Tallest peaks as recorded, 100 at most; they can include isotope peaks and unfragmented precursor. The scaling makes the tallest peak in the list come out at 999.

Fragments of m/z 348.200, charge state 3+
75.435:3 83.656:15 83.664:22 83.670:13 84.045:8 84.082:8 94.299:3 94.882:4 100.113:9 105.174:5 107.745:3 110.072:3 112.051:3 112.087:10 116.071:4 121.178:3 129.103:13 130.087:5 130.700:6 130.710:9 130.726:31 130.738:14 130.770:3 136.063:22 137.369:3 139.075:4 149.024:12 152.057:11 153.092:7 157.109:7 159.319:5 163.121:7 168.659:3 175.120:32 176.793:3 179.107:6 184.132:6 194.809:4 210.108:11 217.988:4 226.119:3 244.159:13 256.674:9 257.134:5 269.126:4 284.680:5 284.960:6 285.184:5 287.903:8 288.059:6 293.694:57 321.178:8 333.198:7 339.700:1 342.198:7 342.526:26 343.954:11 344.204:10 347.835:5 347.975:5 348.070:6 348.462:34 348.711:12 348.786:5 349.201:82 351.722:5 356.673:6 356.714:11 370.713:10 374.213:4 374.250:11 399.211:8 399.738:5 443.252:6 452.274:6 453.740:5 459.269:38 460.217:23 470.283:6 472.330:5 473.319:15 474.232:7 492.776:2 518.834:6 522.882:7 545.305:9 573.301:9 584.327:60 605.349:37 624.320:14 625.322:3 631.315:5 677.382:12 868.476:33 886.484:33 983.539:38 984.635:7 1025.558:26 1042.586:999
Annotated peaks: immonium Q-NH3 (84.05), immonium R-NH3 (112.09), b2++ (157.11), y1 (175.12), b6++ (321.18), precursor-H2O+++ (342.20), precursor-NH3+++ (342.53), b7++ (370.71), b4-NH3 (452.27), y4 (459.27), b5 (584.33), b6-NH3 (624.32), b6-NH3 M+1 (625.32), y6 (631.32), b8 (868.48), y8 (886.48), precursor (1042.59)
Top hit: RRVGDGVQR [very likely, 90%]
PTMs: none | Calculated mass: 1041.5792 Da | Explained intensity: 60% | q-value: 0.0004 | Species: Homo sapiens | Precursor neutral mass: 1041.578 Da

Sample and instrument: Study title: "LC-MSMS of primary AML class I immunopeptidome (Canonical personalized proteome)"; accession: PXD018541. Sample: Homo sapiens. Conditions of this sample: material: xenograft tumor from NSG mouse; clinical group: acute myeloid leukemia; extract: MHC class I peptides. These are peptides measured without any protease digest. Data acquired on Q Exactive HF.